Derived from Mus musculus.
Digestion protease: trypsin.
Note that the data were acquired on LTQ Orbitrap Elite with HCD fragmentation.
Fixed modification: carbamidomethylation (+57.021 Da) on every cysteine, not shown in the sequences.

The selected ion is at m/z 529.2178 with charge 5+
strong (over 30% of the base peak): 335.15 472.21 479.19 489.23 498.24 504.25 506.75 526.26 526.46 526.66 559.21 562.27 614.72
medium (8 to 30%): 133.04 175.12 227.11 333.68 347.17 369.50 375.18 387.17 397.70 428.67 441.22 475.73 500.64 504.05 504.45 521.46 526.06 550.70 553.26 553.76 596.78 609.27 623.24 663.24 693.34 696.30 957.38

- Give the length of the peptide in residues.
  Number of residues: 21.

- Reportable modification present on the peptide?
  No modifications to list.

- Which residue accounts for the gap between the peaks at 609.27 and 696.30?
  They sit 87.03 apart, and that matches serine (S) (residue mass 87.03).

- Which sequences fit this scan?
  SRPQSHTSNQCNQCTCSHHCR, probability 99%

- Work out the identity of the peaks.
  175.12 → y1
335.15 → y2
472.21 → y3
609.27 → y4
696.30 → y5
428.67 → y6²⁺
957.38 → y7
479.19 → y7²⁺
559.21 → y8²⁺
623.24 → y9²⁺
693.34 → b6
347.17 → b6²⁺
397.70 → b7²⁺
441.22 → b8²⁺
498.24 → b9²⁺
562.27 → b10²⁺
375.18 → b10³⁺
614.72 → y9-NH3²⁺
227.11 → b2-NH3
489.23 → b9-H2O²⁺
553.26 → b10-H2O²⁺
553.76 → b10-NH3²⁺
133.04 → C(cam) immonium

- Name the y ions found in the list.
  y1, y2, y3, y4, y5, y6, y7, y8 and y9.

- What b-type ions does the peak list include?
  b6, b7, b8, b9 and b10.

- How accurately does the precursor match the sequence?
  The computed m/z is 529.2173; the error is therefore +1.0 ppm.